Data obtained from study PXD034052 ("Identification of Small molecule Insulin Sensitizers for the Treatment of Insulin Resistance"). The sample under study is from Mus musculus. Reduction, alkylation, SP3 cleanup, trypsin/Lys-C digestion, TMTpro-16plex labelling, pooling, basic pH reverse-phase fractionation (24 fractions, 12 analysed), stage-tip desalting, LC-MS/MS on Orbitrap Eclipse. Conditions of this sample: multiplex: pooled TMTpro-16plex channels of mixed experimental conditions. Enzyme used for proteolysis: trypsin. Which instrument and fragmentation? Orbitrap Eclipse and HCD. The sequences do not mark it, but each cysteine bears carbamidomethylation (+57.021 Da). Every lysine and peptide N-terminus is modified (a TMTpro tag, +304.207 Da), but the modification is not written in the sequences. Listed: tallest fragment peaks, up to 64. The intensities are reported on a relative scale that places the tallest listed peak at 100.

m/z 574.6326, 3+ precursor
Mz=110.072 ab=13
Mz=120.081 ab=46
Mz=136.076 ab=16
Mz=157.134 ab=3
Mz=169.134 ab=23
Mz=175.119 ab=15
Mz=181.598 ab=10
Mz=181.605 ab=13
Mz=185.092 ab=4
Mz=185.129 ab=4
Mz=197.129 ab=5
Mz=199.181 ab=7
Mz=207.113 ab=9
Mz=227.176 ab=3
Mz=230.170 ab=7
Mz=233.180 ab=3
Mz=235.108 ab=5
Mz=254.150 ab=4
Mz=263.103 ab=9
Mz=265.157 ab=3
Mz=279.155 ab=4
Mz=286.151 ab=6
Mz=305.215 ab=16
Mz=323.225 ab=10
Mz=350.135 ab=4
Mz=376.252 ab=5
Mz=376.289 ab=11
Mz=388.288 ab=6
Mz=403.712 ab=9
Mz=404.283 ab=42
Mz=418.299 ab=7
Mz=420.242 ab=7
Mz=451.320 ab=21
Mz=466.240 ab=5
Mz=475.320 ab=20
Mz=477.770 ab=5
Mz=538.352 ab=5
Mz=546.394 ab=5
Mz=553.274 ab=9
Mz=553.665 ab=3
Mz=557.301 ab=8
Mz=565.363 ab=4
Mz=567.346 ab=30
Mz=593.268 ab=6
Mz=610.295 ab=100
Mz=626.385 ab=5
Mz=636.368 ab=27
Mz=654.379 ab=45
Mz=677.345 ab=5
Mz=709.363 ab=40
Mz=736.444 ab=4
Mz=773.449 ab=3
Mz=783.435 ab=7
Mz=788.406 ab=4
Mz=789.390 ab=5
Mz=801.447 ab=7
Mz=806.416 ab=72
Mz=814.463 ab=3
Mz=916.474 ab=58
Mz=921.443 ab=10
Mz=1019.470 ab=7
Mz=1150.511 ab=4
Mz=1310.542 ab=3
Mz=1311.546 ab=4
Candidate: VYSFDPVGSYQR
ID confidence: 99%
PTMs: only the fixed ones; Formula: C73[13C]7H117N17[15N]2O23; Precursor error: +0.8 ppm; Explained intensity: 76%; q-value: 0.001; Protein match: Proteasome subunit beta type-1 (Psmb1, O09061); Neutral mass: 1720.876 Da; Order taken from the database: Y10-Q11
Fragment assignments:
- imm. F, 120.08
- imm. Y, 136.08
- int PV-CO, 169.13
- y1, 175.12
- int PV, 197.13
- int SF-CO, 207.11
- int SF, 235.11
- int PVG, 254.15
- int FD, 263.10
- y2-NH3, 286.15
- intact tag, 305.22
- int SFD, 350.14
- a1, 376.29
- y7(2+), 403.71
- b1, 404.28
- y3, 466.24
- y4, 553.27
- b2, 567.35
- y5-NH3, 593.27
- y5, 610.30
- a3, 626.39
- b3-H2O, 636.37
- b3, 654.38
- y6, 709.36
- a4, 773.45
- b4-H2O, 783.44
- y7-H2O, 788.41
- y7-NH3, 789.39
- b4, 801.45
- y7, 806.42
- b5, 916.47
- y8, 921.44